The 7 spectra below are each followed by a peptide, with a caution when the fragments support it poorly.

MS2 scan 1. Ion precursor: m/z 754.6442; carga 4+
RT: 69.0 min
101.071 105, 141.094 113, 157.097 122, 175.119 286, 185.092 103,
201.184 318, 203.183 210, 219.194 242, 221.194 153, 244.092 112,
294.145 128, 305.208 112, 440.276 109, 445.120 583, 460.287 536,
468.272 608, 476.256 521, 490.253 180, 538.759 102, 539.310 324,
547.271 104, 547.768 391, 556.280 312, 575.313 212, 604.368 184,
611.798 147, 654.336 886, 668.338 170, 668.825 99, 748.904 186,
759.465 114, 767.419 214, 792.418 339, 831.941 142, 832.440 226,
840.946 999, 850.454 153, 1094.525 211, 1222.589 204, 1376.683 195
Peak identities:
m/z 175.119: y1 +R
m/z 460.287: y4 +TIA
m/z 575.313: y5 +D
m/z 604.368: y8²⁺ +SLK(+304.21)
m/z 748.904: y10²⁺ +C(+57.02)E
m/z 792.418: y11²⁺ +S
m/z 840.946: y12²⁺ +P
m/z 468.272: b1 +(+304.21)-Y
m/z 539.310: b2 +A
m/z 654.336: b3 +D
m/z 767.419: b4 +L
m/z 850.454: b5 +T(-18.01)
m/z 1094.525: b7 +ED
m/z 1222.589: b8 +Q
m/z 831.941: y12-H2O²⁺
m/z 832.440: b5-H2O
m/z 1376.683: b19-H2O²⁺
m/z 440.276: a1
m/z 157.097: internal-PS-CO
m/z 185.092: internal-PS
m/z 244.092: internal-DQ
m/z 101.071: immonium Q
m/z 305.208: whole tag
Candidates, best first:
  (+304.21)-YADLT(-18.01)EDQLPSC(+57.02)ESLK(+304.21)DTIAR - fair
  (+304.21)-YADLTE(-18.01)DQLPSC(+57.02)ESLK(+304.21)DTIAR - speculative

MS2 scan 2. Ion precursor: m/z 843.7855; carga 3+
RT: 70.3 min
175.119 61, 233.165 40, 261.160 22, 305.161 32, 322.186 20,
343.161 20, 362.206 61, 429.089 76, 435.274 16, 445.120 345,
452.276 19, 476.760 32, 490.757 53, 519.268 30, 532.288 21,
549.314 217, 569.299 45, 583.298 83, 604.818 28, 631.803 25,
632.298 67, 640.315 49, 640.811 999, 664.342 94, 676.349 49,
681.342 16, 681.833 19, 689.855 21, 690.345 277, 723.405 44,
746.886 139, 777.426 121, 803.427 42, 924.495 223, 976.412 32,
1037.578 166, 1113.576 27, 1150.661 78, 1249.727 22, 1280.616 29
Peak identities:
m/z 175.119: y1 +R
m/z 322.186: y2 +F
m/z 435.274: y3 +I
m/z 549.314: y4 +N
m/z 664.342: y5 +D
m/z 777.426: y6 +I
m/z 924.495: y7 +F
m/z 1037.578: y8 +L
m/z 1150.661: y9 +L
m/z 1249.727: y10 +V
m/z 452.276: b1 +(+304.21)-F
m/z 723.405: b3 +RD
m/z 362.206: b3²⁺
m/z 490.757: b5²⁺ +QE
m/z 519.268: b6²⁺ +G
m/z 583.298: b7²⁺ +Q
m/z 1280.616: b8 +D
m/z 640.811: b8²⁺
m/z 690.345: b9²⁺ +V
m/z 746.886: b10²⁺ +L
m/z 803.427: b11²⁺ +L
m/z 305.161: y2-NH3
m/z 532.288: y4-NH3
m/z 631.803: b8-H2O²⁺
m/z 632.298: b8-NH3²⁺
m/z 681.342: b9-H2O²⁺
m/z 681.833: b9-NH3²⁺
m/z 233.165: internal-LF-CO
m/z 261.160: internal-LF
m/z 343.161: internal-QDV
Candidates, best first:
  (+304.21)-FRDQEGQDVLLFIDNIFR - firm
Calculated mass: 2528.3330 Da; Backbone bonds with an ion: 15 of 17; Termini: one end was not made by the enzyme; Residues the ladder does not order: R2-D3, Q4-E5

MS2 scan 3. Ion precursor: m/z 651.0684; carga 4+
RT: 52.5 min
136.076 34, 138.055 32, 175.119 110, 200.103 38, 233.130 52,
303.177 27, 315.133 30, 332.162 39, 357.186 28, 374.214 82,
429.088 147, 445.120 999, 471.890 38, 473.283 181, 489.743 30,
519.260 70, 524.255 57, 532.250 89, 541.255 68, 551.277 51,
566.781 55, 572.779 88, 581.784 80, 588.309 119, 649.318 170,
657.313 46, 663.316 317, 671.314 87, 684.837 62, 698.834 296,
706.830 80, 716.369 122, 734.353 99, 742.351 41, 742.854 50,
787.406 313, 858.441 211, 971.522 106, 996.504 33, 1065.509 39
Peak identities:
m/z 175.119: y1 +R
m/z 303.177: y2 +Q
m/z 374.214: y3 +A
m/z 473.283: y4 +V
m/z 588.309: y5 +D
m/z 716.369: y6 +Q
m/z 787.406: y7 +A
m/z 858.441: y8 +A
m/z 971.522: y9 +L
m/z 489.743: b6²⁺
m/z 1065.509: b7 +S
m/z 671.314: b9²⁺ +P(+15.99)Y
m/z 706.830: b10²⁺ +A
m/z 742.351: b11²⁺ +A
m/z 357.186: y3-NH3
m/z 551.277: y10-NH3²⁺
m/z 524.255: b7-H2O²⁺
m/z 315.133: internal-AQD
m/z 332.162: internal-AM(+15.99)L
m/z 136.076: immonium Y
m/z 742.854: b11²⁺+i
Candidates, best first:
  (+304.21)-ADRDESSP(+15.99)YAAM(+15.99)LAAQDVAQR - tentative

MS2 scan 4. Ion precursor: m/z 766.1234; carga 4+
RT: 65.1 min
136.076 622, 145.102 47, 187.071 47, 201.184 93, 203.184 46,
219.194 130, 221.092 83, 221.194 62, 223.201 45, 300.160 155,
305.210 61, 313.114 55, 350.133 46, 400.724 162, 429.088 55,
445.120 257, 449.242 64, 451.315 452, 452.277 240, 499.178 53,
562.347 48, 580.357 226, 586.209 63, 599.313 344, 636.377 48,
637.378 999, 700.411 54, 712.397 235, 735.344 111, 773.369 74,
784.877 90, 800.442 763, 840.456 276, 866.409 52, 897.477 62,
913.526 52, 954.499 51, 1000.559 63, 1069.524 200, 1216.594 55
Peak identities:
m/z 451.315: y1 +K(+304.21)
m/z 580.357: y2 +E
m/z 637.378: y3 +G
m/z 800.442: y4 +Y
m/z 400.724: y4²⁺
m/z 913.526: y5 +I
m/z 1000.559: y6 +S
m/z 452.277: b1 +(+304.21)-F
m/z 599.313: b2 +M(+15.99)
m/z 712.397: b3 +I
m/z 840.456: b4 +Q
m/z 897.477: b5 +G
m/z 954.499: b6 +G
m/z 1069.524: b7 +D
m/z 1216.594: b8 +F
m/z 562.347: y2-H2O
m/z 187.071: internal-GE
m/z 221.092: internal-YG
m/z 350.133: internal-DFS
m/z 136.076: immonium Y
m/z 305.210: whole tag
Candidates, best first:
  (+304.21)-FM(+15.99)IQGGDFSNQN(+0.98)GTGGESIYGEK(+304.21) - fair
  (+304.21)-FM(+15.99)IQGGDFSNQNGTGGESIYGEK(+304.21) at M+1 - speculative
  (+304.21)-FM(+15.99)IQGGDFSN(+0.98)QNGTGGESIYGEK(+304.21) - speculative

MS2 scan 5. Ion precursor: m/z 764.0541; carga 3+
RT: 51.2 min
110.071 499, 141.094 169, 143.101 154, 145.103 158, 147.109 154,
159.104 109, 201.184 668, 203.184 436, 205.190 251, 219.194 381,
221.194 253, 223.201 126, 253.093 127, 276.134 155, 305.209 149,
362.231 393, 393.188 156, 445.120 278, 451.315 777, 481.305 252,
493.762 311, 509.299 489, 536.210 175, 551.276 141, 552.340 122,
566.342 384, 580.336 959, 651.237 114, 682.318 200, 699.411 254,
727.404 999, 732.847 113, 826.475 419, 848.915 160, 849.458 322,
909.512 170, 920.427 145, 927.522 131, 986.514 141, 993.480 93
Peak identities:
m/z 451.315: y1 +K(+304.21)
m/z 566.342: y2 +D
m/z 849.458: y5 +D(-18.01)SV
m/z 986.514: y6 +H
m/z 493.762: y6²⁺
m/z 551.276: y7²⁺ +D
m/z 682.318: y9²⁺ +FD
m/z 732.847: y10²⁺ +T
m/z 362.231: b1 +(+304.21)-G
m/z 509.299: b2 +F
m/z 580.336: b3 +A
m/z 727.404: b4 +F
m/z 826.475: b5 +V
m/z 927.522: b6 +T
m/z 920.427: b14²⁺
m/z 909.512: b6-H2O
m/z 481.305: a2
m/z 552.340: a3
m/z 699.411: a4
m/z 253.093: internal-DH
m/z 110.071: immonium H
m/z 305.209: whole tag
Candidates, best first:
  (+304.21)-GFAFVTFDDHD(-18.01)SVDK(+304.21) - tentative
  (+304.21)-GFAFVTFDDHDS(-18.01)VDK(+304.21) - speculative

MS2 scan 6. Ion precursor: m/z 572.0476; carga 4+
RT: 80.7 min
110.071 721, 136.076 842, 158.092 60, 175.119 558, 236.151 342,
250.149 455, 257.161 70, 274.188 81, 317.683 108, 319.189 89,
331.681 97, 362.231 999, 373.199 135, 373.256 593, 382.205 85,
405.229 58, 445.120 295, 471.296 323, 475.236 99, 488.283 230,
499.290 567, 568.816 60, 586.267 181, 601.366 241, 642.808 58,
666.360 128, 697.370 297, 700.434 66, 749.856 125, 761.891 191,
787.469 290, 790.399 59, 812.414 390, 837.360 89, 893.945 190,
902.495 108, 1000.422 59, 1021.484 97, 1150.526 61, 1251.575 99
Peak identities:
m/z 175.119: y1 +R
m/z 274.188: y2 +V
m/z 373.256: y3 +V
m/z 488.283: y4 +D
m/z 601.366: y5 +L
m/z 700.434: y6 +V
m/z 787.469: y7 +S
m/z 902.495: y8 +D
m/z 697.370: y13²⁺
m/z 761.891: y14²⁺ +E
m/z 812.414: y15²⁺ +T
m/z 893.945: y16²⁺ +Y
m/z 362.231: b1 +(+304.21)-G
m/z 499.290: b2 +H
m/z 250.149: b2²⁺
m/z 331.681: b3²⁺ +Y
m/z 382.205: b4²⁺ +T
m/z 475.236: b6²⁺ +EG
m/z 586.267: b8²⁺ +AE(+21.98)
m/z 642.808: b9²⁺ +L
m/z 749.856: b11²⁺ +VD
m/z 158.092: y1-NH3
m/z 257.161: y2-NH3
m/z 373.199: b4-H2O²⁺
m/z 471.296: a2
m/z 110.071: immonium H
m/z 136.076: immonium Y
Candidates, best first:
  (+304.21)-GHYTEGAELVDSVLDVVR plus a sodium ion in place of a proton (+21.982 Da), site not determined - good

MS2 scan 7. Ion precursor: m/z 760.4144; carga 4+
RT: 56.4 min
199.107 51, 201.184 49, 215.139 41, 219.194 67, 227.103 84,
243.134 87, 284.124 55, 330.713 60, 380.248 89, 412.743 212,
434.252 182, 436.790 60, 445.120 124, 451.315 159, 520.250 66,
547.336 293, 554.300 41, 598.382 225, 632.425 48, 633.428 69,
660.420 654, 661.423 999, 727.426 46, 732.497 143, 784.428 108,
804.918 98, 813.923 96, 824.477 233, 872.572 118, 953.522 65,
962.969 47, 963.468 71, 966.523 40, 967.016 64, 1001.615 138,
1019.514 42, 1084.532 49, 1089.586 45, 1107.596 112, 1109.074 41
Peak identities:
m/z 451.315: y1 +K(+304.21)
m/z 598.382: y2 +F
m/z 727.426: y3 +E
m/z 824.477: y4 +P
m/z 412.743: y4²⁺
m/z 953.522: y5 +E
m/z 1107.596: y7 +PG
m/z 554.300: y7²⁺
m/z 813.923: y12²⁺
m/z 962.969: y15²⁺ +SD(-18.01)N
m/z 1019.514: y16²⁺ +L
m/z 434.252: b1 +(+304.21)-E
m/z 547.336: b2 +L
m/z 660.420: b3 +L
m/z 872.572: b5 +VI
m/z 1001.615: b6 +E
m/z 966.523: b15²⁺
m/z 1089.586: y7-H2O
m/z 804.918: y12-H2O²⁺
m/z 632.425: a3
m/z 199.107: internal-EP-CO
m/z 215.139: internal-IE-CO
m/z 227.103: internal-EP
m/z 243.134: internal-IE
m/z 284.124: internal-EPG
m/z 520.250: internal-PGVHE
m/z 963.468: y15²⁺+i
m/z 967.016: b15²⁺+i
Candidates, best first:
  (+304.21)-ELLVIELSD(-18.01)NPGVHEPGEPEFK(+304.21) - tentative
  (+304.21)-ELLVIELS(-18.01)DNPGVHEPGEPEFK(+304.21) - speculative
  (+304.21)-ELLVIELSDNPGVHE(-18.01)PGEPEFK(+304.21) - speculative

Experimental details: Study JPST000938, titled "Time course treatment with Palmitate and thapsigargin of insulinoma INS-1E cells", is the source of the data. Sample species: Rattus rattus. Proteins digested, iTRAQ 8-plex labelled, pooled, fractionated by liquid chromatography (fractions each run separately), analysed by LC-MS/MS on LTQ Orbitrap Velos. Digested with trypsin. Instrument = LTQ Orbitrap Velos; fragmentation = HCD.